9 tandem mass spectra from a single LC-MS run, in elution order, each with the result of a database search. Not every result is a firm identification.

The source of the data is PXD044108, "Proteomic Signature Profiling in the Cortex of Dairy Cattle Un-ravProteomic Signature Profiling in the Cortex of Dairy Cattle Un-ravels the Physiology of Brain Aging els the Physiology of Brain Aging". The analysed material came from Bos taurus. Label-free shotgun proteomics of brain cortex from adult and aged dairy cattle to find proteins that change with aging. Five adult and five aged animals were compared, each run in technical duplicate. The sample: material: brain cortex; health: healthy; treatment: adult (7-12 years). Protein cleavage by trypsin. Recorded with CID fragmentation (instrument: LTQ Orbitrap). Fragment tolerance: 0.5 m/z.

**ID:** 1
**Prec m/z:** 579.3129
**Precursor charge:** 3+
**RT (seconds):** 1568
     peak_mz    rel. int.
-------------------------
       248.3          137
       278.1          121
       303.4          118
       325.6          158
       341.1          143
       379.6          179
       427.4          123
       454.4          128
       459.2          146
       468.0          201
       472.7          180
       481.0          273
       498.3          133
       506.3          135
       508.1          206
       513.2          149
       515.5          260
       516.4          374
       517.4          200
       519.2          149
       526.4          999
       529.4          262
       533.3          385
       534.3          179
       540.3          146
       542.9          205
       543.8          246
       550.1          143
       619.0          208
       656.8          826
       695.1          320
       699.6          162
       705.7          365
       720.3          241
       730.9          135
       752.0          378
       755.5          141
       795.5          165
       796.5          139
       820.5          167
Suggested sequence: SAHKGLKGHDAQ[Deamidated]GTLSK 65%
Labelled peaks:
705.7 y7
820.5 y8 +D
656.8 y13++
459.2 b9++
516.4 b10++ +D
752.0 b15++
795.5 b16++ +S
508.1 y10++ or b10-NH3++

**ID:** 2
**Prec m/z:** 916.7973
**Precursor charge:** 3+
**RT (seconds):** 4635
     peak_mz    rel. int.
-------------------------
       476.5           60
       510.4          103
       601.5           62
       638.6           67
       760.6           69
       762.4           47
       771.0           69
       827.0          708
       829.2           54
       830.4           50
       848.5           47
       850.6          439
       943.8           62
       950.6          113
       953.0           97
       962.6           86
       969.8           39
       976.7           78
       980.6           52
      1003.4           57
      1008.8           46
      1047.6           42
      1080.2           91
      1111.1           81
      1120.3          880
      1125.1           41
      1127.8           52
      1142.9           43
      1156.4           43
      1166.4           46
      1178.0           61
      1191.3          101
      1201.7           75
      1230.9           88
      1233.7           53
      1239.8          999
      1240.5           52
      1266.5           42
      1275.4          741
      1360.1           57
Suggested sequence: AQAPAAPADEVKPAETPAANSDQ[Deamidated]TVAVK 45%; alternatively AQAPAAPADEVKPAETPAAN[Deamidated]SDQTVAVK 35%
The peaks do not settle the modification site.
Labelled peaks (best match):
848.5 y8
962.6 y9 +N
1201.7 y12 +PAA
601.5 y12++
1120.3 y22++
771.0 y23+++ +A
1191.3 y24++ +A
1239.8 y25++ +P
827.0 y25+++
1275.4 y26++ +A
850.6 y26+++
510.4 b6
969.8 y19-H2O++
1111.1 y22-H2O++
1230.9 y25-H2O++

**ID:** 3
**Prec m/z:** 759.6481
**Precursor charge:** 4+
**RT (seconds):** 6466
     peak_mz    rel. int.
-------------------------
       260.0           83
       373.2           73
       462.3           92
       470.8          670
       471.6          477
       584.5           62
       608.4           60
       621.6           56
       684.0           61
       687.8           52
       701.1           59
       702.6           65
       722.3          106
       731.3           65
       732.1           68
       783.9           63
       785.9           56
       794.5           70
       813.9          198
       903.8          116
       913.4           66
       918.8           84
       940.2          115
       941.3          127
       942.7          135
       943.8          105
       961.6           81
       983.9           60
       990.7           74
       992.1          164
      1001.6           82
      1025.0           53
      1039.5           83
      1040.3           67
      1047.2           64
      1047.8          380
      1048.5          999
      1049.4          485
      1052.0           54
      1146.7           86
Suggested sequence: IPAQSVILLHAC[Carbamidomethyl]AHN[Deamidated]PTGVDPRPEQWK 35%; alternatively IPAQ[Deamidated]SVILLHAC[Carbamidomethyl]AHNPTGVDPRPEQWK 20%; alternatively IPAQSVILLHAC[Carbamidomethyl]AHNPTGVDPRPEQ[Deamidated]WK 10%; alternatively IPAQSVILLHAC[Carbamidomethyl]AHNPTGVDPRPEQWK at M+1 5%
Labelled peaks (best match):
940.2 y7
470.8 y7++
701.1 y18+++
942.7 y25+++
687.8 b13++
813.9 b15++ +HN[Deamidated]
941.3 b18++ +PTG
1048.5 b20++ +VD
783.9 b22+++ +PR
1039.5 b20-H2O++
794.5 a8
918.8 y24+++ or b9-NH3

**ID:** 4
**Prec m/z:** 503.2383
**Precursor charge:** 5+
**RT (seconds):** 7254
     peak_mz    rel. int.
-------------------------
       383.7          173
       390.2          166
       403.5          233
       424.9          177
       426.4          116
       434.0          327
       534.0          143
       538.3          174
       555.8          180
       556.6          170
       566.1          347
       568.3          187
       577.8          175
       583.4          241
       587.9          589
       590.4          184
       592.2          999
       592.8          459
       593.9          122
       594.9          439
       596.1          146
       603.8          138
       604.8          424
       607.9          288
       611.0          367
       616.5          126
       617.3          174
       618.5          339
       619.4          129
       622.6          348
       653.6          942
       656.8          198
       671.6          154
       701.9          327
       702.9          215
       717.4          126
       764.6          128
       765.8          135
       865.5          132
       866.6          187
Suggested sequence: FSEHFSIHC[Carbamidomethyl]C[Carbamidomethyl]PPFTFLN[Deamidated]SKR 80%; alternatively FSEHFSIHC[Carbamidomethyl]C[Carbamidomethyl]PPFTFLNSKR at M+1 5%
Either deamidation, or the instrument picked a heavier isotope.
Labelled peaks (best match):
390.2 y3 +SKR
618.5 y5 +LN[Deamidated]
866.6 y7 +TF
434.0 y7++
403.5 y10+++ +PPF
764.6 y12++ +C[Carbamidomethyl]C[Carbamidomethyl]
622.6 y15+++ +SIH
671.6 y16+++ +F
424.9 b7++
653.6 b10++ +HC[Carbamidomethyl]C[Carbamidomethyl]
701.9 b11++ +P
865.5 b14-H2O++
555.8 y13+++ or y9++
619.4 y5 M+1

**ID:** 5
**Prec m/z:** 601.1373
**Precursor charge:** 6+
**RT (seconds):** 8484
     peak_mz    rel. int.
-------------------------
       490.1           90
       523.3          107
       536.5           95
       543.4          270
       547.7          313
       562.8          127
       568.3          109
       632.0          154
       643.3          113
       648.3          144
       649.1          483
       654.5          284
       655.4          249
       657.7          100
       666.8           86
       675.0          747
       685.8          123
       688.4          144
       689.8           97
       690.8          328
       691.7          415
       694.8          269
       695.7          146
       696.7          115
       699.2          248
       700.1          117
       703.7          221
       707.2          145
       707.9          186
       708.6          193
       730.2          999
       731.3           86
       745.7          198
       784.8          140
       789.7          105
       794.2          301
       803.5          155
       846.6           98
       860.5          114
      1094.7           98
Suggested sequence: AC[Carbamidomethyl]VVHGSDLKDMTPEQLDDILKYHTEIVFAR at M+1 55%; alternatively AC[Carbamidomethyl]VVHGSDLKDMTPEQ[Deamidated]LDDILKYHTEIVFAR 15%
Either deamidation, or the instrument picked a heavier isotope.
Labelled peaks (best match):
568.3 y9++
745.7 y12++ +ILK
860.5 y14++ +DD
730.2 y18+++
707.9 b13++
547.7 b15+++ +PE

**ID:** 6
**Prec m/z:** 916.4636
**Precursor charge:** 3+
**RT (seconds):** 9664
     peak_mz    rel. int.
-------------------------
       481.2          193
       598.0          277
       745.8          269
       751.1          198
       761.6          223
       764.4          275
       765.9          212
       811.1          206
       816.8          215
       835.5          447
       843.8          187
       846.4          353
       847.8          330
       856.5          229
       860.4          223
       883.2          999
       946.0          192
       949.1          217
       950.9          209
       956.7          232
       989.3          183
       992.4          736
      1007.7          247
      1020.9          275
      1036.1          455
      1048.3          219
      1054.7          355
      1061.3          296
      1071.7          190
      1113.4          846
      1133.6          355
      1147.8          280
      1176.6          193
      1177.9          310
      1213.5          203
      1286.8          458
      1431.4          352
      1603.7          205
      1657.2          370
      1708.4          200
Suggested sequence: RLSLEAEGAGEGAAAAGAELSALEEAFR at M+1 85%
Labelled peaks:
764.4 y6
835.5 y7 +A
946.0 y20++
956.7 b21++
992.4 b22++ +A
1113.4 b24++ +LE
1177.9 b25++ +E
1286.8 b27++ +AF
856.5 b8 or b19++
1213.5 b26++ or a13

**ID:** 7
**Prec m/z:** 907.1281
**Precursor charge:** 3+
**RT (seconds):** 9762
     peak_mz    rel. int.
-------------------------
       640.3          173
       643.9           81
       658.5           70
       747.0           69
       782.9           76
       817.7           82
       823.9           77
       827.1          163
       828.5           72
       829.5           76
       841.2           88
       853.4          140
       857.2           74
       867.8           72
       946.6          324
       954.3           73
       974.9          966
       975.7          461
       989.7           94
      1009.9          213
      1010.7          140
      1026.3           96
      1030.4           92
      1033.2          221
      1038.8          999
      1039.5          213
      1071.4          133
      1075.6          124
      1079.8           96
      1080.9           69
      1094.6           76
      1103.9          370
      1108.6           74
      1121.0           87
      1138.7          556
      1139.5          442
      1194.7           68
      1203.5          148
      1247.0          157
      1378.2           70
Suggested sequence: unidentified

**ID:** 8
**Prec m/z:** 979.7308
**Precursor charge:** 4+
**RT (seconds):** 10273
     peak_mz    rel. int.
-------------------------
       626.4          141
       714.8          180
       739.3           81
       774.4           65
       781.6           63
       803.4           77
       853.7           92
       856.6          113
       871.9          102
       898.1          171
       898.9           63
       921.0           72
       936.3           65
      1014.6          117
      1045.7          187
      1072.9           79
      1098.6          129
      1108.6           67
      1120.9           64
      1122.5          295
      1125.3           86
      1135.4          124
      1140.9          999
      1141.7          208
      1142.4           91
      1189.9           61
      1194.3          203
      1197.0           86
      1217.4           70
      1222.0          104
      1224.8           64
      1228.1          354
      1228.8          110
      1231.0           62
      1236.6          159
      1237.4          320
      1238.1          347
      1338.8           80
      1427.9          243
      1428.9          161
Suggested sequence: SM[Oxidation]TC[Carbamidomethyl]PSTGLTEDILTHIGNVASSVPVEDFTIHGGLSR at M+1 40%; alternatively SM[Oxidation]TC[Carbamidomethyl]PSTGLTEDILTHIGN[Deamidated]VASSVPVEDFTIHGGLSR 25%; alternatively SMTC[Carbamidomethyl]P[Oxidation]STGLTEDILTHIGNVASSVPVEDFTIHGGLSR at M+1 15%
Labelled peaks (best match):
626.4 y6
739.3 y7 +I
1427.9 y13
936.3 y18++
1197.0 y23++
1045.7 y30+++
1140.9 y33+++ +PST
1194.3 y34+++ +C[Carbamidomethyl]
1228.1 y35+++ +T
1428.9 y13 M+1

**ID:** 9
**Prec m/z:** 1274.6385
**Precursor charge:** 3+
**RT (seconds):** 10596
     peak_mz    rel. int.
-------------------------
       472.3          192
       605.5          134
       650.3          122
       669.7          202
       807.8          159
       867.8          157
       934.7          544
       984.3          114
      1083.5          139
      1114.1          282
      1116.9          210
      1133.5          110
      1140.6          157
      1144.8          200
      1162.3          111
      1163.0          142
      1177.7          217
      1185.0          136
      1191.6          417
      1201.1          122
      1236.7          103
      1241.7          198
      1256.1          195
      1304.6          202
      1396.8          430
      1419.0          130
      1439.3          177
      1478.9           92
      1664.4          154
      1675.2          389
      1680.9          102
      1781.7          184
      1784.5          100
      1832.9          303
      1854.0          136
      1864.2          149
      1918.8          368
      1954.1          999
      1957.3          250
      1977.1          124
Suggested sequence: ELQQENIISFFEDNFVPEISVTTPSQNEIPEVK at M+1 90%
Labelled peaks:
472.3 y4
1140.6 y10
1241.7 y11 +T
934.7 y17++
984.3 y18++ +V
1236.7 y22++
1478.9 b12
1954.1 b16
1675.2 b29++